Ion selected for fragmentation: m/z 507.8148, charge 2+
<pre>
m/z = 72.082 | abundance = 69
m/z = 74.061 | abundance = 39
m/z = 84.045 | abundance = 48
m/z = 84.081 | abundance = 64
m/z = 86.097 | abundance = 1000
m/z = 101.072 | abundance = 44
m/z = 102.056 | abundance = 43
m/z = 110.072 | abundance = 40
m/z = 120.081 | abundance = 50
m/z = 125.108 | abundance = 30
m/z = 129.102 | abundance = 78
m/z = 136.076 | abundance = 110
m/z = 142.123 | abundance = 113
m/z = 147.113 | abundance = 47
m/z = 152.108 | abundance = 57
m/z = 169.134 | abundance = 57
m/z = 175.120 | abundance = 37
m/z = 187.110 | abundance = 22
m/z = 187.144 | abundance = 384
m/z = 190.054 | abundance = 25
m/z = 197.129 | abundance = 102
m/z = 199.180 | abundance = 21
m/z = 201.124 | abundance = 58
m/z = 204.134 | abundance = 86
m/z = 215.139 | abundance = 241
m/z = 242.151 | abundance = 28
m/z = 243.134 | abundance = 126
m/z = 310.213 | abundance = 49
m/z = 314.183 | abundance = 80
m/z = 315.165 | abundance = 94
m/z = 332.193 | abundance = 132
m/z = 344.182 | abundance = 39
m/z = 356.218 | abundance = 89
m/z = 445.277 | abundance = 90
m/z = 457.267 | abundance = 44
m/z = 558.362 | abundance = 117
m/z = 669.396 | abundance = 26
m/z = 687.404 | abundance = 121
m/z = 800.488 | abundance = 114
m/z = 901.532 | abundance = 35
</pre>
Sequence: LTLELIQGK
Est. probability: 99%
Formula: C46H83N11O14
Calculated mass: 1013.6121 Da
Share of listed intensity explained: 84%
Bonds covered: 8 of 8
Protein: DNA segment, Chr 17, human D6S56E 5 (D17H6S56E-5, A0ABJ3HKP8)
Organism: Mus musculus
Residues whose order the peaks leave open: none
Fragment annotation: 147.113: y1, 204.134: y2, 332.193: y3, 445.277: y4, 558.362: y5, 687.404: y6, 800.488: y7, 901.532: y8, 215.139: b2, 457.267: b4, 129.102: y1-H2O, 187.110: y2-NH3, 314.183: y3-H2O, 315.165: y3-NH3, 669.396: y6-H2O, 197.129: b2-H2O, 310.213: b3-H2O, 187.144: a2, 242.151: IQ internal, 243.134: LE internal, 344.182: TLE internal, 356.218: LEL internal, 74.061: imm. T, 84.045: imm. E-H2O, 84.081: imm. K-NH3, 86.097: imm. L/I, 101.072: imm. Q, 102.056: imm. E

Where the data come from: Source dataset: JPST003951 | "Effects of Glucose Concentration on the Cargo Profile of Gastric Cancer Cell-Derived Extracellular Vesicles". The sample was prepared from Mus musculus. EVs isolated from conditioned media of GAN-KP cells; proteins analysed by LC-MS/MS on a Q Exactive and searched against SwissProt Mus musculus. Recorded for this sample: strain: GAN-KP gastric cancer cells; material: extracellular vesicles from conditioned medium. For digestion, trypsin was used. The experiment used Q Exactive as its mass spectrometer.